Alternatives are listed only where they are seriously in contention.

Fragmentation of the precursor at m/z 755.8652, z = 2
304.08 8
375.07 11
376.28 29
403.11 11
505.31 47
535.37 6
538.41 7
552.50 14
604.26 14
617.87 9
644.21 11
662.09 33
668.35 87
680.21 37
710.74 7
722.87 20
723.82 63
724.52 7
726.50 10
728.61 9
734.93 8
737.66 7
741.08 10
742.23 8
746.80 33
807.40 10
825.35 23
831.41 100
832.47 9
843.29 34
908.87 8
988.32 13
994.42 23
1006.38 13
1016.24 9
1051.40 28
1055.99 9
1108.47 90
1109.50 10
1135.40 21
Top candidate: TSDVGGYYYEK[+229.1629] (0.99)
Formula: C66[13C]4H100N13[15N]O23 | Error: -2.1 ppm | Explained intensity: 75% | Backbone bonds with an ion: 9 of 10 | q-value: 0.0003 | Protein match: Microtubule-associated protein 1B (MAP1B, P46821) | Stretches of unproven order: T1-S2
Assignments: y4 = 831.41 | y7 = 1108.47 | y3 = 668.35 | y2 = 505.31 | b7 = 680.21 | b8 = 843.29 | precursor-H2O(2+) = 746.80 | y9(2+) = 662.09 | y1 = 376.28 | y6 = 1051.40 | b8-H2O = 825.35 | y5 = 994.42 | b10 = 1135.40 | y8(2+) = 604.26 | b9-H2O = 988.32 | b9 = 1006.38 | a4 = 375.07 | b4 = 403.11 | y7 M+1 = 1109.50 | y4 M+1 = 832.47 | b3 = 304.08

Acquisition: Species of origin: Homo sapiens. The proteins were cleaved with trypsin. The fragmentation method was CID, and the measurements were made on Orbitrap Fusion. Fragments were measured at unit resolution, so match them within 0.5 m/z.